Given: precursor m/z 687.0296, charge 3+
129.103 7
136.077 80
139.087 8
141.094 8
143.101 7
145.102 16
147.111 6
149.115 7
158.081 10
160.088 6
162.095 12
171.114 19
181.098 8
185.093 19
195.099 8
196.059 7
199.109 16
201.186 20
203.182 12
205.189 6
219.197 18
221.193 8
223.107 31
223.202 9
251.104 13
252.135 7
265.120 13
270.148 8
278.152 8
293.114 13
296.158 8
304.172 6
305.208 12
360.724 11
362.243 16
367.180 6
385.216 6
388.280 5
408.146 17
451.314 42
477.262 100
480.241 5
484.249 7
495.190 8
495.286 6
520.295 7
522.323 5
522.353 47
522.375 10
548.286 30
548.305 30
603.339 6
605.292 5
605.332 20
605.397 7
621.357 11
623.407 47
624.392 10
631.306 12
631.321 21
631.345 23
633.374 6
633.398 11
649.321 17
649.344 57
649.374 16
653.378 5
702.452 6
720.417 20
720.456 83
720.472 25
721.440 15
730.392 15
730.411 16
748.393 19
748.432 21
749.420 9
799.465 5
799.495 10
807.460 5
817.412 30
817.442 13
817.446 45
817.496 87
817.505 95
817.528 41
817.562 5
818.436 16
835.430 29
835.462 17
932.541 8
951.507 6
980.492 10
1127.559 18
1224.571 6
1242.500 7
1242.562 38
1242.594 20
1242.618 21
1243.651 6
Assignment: (itraq8)-GDATVSYEDPPTAK(itraq8) (prob. 99%)
Elemental formula: C76[13C]14H143N21[15N]2O31 | Precursor mass error: -3.0 ppm | Share of listed intensity explained: 48% | Source protein: EWS RNA binding protein 1 (EWSR1, A0ABI8AGJ4) | Protein's organism: Felis catus
Fragment annotation: [(451.314, "y1"), (522.353, "y2"), (623.407, "y3"), (720.456, "y4"), (817.505, "y5"), (932.541, "y6"), (477.262, "b2"), (548.305, "b3"), (649.344, "b4"), (835.462, "b6"), (1127.559, "b8"), (1242.594, "b9"), (605.397, "y3-H2O"), (702.452, "y4-H2O"), (799.495, "y5-H2O"), (631.345, "b4-H2O"), (730.411, "b5-H2O"), (817.442, "b6-H2O"), (980.492, "b7-H2O"), (1224.571, "b9-H2O"), (520.295, "a3"), (621.357, "a4"), (807.460, "a6"), (171.114, "int PT-CO"), (181.098, "int PT-H2O"), (199.109, "int PT"), (223.107, "int SY-CO"), (251.104, "int SY"), (252.135, "int PTA-H2O"), (265.120, "int YE-CO"), (270.148, "int PTA"), (293.114, "int YE"), (136.077, "immonium Y")]

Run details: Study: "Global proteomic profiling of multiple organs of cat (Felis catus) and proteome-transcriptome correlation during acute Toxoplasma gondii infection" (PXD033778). Species sampled: Felis catus. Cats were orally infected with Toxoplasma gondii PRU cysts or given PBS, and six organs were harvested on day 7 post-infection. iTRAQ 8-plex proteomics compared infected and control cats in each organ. Sample conditions: time: 7 days post-infection. Proteolysis was carried out with trypsin. Recorded on TripleTOF 5600.